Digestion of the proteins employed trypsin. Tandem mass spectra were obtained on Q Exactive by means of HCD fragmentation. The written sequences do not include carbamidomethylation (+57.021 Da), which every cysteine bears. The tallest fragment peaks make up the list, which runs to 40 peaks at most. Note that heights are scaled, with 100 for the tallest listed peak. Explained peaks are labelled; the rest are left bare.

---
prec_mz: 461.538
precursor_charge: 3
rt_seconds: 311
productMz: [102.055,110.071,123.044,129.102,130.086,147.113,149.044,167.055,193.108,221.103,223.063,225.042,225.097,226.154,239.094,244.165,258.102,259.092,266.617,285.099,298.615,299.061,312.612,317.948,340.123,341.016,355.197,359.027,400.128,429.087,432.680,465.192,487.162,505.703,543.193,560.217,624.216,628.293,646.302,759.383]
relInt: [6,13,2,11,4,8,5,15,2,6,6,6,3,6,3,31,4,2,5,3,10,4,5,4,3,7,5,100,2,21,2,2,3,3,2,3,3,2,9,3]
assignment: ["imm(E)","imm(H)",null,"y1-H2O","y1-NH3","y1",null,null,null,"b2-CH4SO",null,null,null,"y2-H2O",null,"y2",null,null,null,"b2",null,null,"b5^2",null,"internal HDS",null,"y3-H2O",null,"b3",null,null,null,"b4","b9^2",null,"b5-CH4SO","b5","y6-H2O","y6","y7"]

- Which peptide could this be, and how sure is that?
  1. M[+15.9949]HDSHLGSEEPK (0.99)

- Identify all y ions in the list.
  y1, y2, y6 and y7.

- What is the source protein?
  Excitatory amino acid transporter 2 (SLC1A2, P43004), residues 18 to 29.

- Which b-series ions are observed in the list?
  b2, b3, b4, b5 and b9.